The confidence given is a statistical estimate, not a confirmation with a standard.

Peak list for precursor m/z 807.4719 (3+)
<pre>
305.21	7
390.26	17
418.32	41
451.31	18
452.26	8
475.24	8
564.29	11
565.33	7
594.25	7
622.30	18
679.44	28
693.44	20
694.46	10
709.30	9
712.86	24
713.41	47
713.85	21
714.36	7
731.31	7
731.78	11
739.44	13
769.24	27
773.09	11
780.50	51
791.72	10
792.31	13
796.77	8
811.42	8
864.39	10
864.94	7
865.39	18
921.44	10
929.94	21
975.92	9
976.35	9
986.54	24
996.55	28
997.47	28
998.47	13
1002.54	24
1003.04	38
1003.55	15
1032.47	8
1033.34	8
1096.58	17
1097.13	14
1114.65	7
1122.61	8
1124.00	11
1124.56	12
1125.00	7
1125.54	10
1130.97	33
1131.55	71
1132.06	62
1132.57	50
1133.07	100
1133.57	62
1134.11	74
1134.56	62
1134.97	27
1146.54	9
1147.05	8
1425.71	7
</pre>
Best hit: [TMTpro]-IYGTAWPSK[TMTpro]DELK[TMTpro] (probable)
Elemental formula: C94[13C]21H181N19[15N]6O30
Monoisotopic mass: 2419.3933 Da
Error: +0.2 ppm
Share of listed intensity explained: 19%
Cleavages seen: 6 of 12
Protein match: Threonine--tRNA ligase (thrS, A0A291Q4A5)
Measured neutral mass: 2419.394 Da
Fragment annotation:
390.26 a1
418.32 b1
451.31 y1
452.26 y1 13C
564.29 y2
693.44 y3
694.46 y3 13C
713.41 y7 2+
739.44 b4
792.31 b5-H2O
864.39 b10 2+
996.55 b6
1002.54 y12 2+

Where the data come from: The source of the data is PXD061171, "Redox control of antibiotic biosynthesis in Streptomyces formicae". The sample was prepared from Streptomyces formicae. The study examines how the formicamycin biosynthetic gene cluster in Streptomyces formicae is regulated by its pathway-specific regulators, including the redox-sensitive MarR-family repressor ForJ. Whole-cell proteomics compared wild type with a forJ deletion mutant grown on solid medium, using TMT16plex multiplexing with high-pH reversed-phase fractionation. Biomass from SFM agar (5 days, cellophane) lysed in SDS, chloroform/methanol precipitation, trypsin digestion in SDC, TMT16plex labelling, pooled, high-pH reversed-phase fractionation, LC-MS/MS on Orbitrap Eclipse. Experimental condition: material: whole-cell biomass; medium: SFM agar; time: 5 days growth. Protein cleavage by trypsin. Fragmentation by CID; spectra measured on Orbitrap Eclipse. Fragment masses are of low resolution, good to about 0.5 m/z.